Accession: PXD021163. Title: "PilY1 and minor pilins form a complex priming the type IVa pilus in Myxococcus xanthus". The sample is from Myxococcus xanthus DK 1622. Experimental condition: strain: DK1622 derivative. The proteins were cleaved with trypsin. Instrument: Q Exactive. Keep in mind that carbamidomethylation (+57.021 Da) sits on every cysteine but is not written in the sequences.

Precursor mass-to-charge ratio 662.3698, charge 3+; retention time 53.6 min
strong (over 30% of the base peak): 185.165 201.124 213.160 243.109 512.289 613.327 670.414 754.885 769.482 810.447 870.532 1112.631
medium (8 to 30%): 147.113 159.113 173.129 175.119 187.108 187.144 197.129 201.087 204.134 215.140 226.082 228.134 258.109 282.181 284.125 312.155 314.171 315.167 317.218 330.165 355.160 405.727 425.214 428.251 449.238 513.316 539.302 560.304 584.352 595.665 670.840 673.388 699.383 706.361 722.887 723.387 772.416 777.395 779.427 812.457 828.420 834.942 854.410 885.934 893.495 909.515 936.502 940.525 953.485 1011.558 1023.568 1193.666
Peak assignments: y1 at 147.11 | y3 2+ at 159.11 | a2 at 173.13 | y2-NH3 at 187.11 | b2 at 201.12 | y2 at 204.13 | b3-H2O at 282.18 | int SVQ at 315.17 | y3 at 317.22 | y7 2+ at 405.73 | b4 at 428.25 | y5 at 560.30 | y16 3+ at 595.67 | y6 at 673.39 | y13 2+ at 722.89 | y13 2+ M+1 at 723.39 | y14 2+ at 779.43 | y7 at 810.45 | b15 2+ at 834.94 | y8 at 909.52 | y17 2+ at 936.50 | y11 at 1193.67
Best match: ISVQLNHANVVHINELGK
Posterior probability: 99%
Modifications: none
Chemical formula: C87H145N27O26
Calculated mass: 1984.0854 Da
Explained intensity: 27%
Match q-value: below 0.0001
Source protein: Serine/threonine protein kinase (MXAN_4700, Q1D3A7)
Protein's organism: Myxococcus xanthus
Residues whose order the peaks leave open: V3-Q4, N6-H7, A8-V10, N14-E15
Probable co-eluting peptide: IVNQTVPLALEK, 2+, precursor 662.90. Ions: b2 at 213.16 | y6 at 670.41 | y7 at 769.48 | y8 at 870.53 | y10 at 1112.63